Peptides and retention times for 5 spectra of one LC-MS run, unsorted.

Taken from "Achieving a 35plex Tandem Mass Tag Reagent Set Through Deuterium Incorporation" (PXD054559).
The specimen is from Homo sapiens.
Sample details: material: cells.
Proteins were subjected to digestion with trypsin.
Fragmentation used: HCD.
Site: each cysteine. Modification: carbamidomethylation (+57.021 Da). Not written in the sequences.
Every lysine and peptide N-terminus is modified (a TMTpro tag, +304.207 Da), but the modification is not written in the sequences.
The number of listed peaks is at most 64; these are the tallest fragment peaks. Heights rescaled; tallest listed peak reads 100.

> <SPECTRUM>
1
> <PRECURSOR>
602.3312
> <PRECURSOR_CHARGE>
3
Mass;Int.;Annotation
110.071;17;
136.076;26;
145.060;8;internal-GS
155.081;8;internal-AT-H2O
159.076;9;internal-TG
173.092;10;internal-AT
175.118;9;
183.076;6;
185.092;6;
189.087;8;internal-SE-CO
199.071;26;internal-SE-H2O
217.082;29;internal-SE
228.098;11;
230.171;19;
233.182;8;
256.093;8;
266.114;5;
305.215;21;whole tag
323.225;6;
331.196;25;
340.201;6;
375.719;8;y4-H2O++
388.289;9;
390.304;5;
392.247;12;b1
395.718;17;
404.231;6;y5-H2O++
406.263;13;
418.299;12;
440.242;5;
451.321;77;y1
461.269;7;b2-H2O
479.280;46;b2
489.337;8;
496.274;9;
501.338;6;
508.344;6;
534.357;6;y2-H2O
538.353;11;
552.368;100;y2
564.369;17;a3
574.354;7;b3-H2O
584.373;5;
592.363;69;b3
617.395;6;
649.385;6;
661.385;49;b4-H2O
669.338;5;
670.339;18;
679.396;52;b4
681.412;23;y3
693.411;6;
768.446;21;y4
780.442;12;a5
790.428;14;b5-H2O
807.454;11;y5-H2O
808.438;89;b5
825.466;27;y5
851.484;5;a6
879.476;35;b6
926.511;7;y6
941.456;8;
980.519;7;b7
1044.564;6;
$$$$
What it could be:
- SSISEATGSETK (0.99)
RT: 20.4 min

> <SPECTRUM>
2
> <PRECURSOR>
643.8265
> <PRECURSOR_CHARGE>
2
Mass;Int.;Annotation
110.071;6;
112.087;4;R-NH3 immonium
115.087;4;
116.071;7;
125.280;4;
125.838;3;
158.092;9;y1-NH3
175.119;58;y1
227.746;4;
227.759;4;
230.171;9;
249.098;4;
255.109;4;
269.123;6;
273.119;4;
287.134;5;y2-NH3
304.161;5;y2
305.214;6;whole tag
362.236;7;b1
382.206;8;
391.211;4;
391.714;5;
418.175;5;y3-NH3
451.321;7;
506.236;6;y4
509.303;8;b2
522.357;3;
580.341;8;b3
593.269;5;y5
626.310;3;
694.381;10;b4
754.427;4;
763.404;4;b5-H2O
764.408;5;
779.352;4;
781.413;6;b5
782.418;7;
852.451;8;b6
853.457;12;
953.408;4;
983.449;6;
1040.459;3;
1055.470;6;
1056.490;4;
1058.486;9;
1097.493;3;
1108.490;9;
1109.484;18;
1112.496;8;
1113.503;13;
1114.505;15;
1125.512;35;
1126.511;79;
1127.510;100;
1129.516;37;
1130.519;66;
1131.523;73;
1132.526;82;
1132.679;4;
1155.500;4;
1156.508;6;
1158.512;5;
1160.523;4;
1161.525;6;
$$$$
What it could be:
- GFANSAMER (0.99)
RT: 19.2 min

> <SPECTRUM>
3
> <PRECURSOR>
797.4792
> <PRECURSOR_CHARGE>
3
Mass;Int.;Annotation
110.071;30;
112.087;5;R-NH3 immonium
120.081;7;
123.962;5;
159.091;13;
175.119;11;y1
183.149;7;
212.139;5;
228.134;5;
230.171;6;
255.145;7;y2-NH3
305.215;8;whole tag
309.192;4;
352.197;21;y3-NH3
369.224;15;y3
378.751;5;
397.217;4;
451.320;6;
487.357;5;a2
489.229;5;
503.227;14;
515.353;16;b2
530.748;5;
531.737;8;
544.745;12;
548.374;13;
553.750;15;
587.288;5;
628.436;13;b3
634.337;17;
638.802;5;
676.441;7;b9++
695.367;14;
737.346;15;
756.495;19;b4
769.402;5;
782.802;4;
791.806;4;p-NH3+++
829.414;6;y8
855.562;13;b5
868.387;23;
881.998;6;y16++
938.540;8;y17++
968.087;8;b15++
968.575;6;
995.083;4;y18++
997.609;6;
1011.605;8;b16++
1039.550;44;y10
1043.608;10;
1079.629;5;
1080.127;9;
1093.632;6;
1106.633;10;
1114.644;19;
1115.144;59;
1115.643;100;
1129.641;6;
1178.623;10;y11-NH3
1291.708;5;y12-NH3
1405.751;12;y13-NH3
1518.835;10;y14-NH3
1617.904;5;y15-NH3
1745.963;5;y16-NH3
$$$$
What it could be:
- PILQVINIRPITTGNSPPR (0.99)
RT: 85.4 min

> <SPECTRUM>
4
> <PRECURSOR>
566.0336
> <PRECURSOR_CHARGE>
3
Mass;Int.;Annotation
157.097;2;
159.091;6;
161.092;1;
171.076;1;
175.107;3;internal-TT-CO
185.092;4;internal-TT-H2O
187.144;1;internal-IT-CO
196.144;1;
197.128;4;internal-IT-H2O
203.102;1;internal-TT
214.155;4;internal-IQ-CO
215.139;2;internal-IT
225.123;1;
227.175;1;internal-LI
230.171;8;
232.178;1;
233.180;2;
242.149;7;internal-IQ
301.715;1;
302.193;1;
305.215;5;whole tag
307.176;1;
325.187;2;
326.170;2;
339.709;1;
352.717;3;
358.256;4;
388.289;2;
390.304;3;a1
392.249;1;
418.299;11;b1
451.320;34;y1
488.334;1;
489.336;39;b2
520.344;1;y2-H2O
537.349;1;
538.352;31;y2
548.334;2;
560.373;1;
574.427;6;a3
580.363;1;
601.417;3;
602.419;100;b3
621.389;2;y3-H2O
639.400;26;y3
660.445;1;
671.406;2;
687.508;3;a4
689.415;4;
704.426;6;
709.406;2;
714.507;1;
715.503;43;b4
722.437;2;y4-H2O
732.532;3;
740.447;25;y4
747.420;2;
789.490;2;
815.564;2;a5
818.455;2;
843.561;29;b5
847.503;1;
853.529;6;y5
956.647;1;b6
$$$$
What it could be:
- LALIQITTSK (0.99)
RT: 81.8 min

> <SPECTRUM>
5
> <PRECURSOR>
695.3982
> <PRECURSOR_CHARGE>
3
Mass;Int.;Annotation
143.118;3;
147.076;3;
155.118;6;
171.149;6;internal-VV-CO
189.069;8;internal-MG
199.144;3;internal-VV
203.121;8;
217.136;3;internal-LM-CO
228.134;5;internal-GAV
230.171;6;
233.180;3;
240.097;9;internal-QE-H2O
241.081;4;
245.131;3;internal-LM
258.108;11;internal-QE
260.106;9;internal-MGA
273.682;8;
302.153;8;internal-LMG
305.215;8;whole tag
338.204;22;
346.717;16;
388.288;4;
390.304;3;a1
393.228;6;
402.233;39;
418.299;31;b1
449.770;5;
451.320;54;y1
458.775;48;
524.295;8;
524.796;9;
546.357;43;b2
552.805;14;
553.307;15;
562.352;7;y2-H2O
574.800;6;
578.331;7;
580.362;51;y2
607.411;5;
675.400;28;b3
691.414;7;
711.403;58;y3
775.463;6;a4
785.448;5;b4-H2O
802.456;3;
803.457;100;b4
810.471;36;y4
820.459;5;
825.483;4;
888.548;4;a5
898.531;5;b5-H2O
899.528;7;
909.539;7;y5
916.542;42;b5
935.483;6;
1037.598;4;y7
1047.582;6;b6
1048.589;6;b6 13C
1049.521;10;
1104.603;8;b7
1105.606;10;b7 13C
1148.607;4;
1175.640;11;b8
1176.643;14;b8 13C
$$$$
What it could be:
- LQEQLMGAVVMEK (0.99)
RT: 84.0 min